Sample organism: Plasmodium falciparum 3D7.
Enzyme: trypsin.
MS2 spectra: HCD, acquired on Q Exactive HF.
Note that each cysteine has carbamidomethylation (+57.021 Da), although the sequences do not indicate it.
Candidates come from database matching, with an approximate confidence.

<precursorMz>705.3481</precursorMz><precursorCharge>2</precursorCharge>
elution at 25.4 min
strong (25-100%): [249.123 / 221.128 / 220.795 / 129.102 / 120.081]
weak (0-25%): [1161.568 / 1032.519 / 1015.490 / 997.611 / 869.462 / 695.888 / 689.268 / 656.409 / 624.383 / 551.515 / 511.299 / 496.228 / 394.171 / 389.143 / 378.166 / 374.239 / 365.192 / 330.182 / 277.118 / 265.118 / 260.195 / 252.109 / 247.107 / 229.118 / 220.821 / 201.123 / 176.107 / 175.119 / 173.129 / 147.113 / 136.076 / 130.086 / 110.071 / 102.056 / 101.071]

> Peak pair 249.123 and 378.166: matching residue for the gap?
A residue mass of 129.043, that of glutamate (E), matches the observed gap of 129.043.

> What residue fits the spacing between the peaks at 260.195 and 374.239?
Spacing 114.044 -> asparagine (N), residue mass 114.043.

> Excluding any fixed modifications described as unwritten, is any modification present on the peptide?
Negative.

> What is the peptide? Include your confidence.
TFEYNMIHNIK
Probability: 99%

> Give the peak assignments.
102.056: imm(E)
110.071: imm(H)
120.081: imm(F)
129.102: y_1-H2O
130.086: y_1-NH3
136.076: imm(Y)
147.113: y_1
221.128: a_2
249.123: b_2
252.109: int HN
260.195: y_2
277.118: int FE
365.192: int IHN
374.239: y_3
378.166: b_3
511.299: y_4
624.383: y_5
869.462: y_7
1032.519: y_8
1161.568: y_9

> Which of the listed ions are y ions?
y1, y2, y3, y4, y5, y7, y8 and y9.